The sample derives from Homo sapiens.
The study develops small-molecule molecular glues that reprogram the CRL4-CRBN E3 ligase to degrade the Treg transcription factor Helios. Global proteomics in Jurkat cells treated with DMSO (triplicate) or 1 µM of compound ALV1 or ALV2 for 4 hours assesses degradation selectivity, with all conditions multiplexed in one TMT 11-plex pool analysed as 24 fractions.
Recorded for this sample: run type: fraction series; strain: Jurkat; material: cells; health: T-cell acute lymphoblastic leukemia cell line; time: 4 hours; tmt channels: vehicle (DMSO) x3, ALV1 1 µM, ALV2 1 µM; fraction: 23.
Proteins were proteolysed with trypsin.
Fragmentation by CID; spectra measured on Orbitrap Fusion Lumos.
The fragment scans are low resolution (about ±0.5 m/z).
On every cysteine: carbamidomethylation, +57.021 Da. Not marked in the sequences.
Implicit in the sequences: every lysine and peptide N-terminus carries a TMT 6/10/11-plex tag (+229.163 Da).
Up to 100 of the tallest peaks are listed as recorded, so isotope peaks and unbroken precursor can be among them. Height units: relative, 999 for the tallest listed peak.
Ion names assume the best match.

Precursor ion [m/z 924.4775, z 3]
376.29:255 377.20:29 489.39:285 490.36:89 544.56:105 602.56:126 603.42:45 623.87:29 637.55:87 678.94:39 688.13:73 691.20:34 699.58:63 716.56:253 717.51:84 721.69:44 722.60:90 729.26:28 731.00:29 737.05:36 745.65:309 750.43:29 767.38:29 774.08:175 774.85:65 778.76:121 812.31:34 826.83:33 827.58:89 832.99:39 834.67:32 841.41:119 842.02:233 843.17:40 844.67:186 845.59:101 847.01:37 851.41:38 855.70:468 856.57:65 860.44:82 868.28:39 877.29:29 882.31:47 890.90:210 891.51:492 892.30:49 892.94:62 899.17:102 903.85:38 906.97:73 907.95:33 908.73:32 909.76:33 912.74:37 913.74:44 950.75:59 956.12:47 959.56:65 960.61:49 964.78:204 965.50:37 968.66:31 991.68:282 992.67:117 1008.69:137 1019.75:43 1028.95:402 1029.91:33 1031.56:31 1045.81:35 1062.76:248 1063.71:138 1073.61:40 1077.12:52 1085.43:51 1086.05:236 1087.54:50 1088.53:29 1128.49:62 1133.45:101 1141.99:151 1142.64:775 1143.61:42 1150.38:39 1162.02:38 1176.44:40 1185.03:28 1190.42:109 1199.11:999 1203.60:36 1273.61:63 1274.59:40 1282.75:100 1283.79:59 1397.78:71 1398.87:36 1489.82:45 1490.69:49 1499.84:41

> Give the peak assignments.
376.29: y1+
489.39: y2+
602.56: y3+
716.56: y4+
844.67: y5+
991.68: y6+
1062.76: y7+
1282.75: y9+
1397.78: y10+
959.56: b7+
1087.54: b8+
544.56: b8++
1273.61: b9+
637.55: b9++
1489.82: b11+
745.65: b11++
774.08: b12++
855.70: b13++
890.90: b14++
964.78: b15++
1028.95: b16++
1141.99: b18++
827.58: y5-NH3+
377.20: y1+ 13C
490.36: y2+ 13C
603.42: y3+ 13C
717.51: y4+ 13C
845.59: y5+ 13C
960.61: b7+ 13C
992.67: y6+ 13C
1063.71: y7+ 13C
1088.53: b8+ 13C
1274.59: b9+ 13C
1283.79: y9+ 13C
1398.87: y10+ 13C
1490.69: b11+ 13C

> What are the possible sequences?
HGASFTEQWTDGYAFQNLIK (almost certain)

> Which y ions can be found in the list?
y1, y2, y3, y4, y5, y6, y7, y9 and y10.

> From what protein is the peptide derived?
Serine/threonine-protein kinase tousled-like 2 (TLK2, Q86UE8), residues 304 to 323.

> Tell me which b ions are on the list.
b7, b8, b9, b11, b12, b13, b14, b15, b16 and b18.

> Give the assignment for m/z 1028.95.
The m/z 1028.95 peak is b16++, meaning the first 16 residues (HGASFTEQWTDGYAFQ), charge 2+.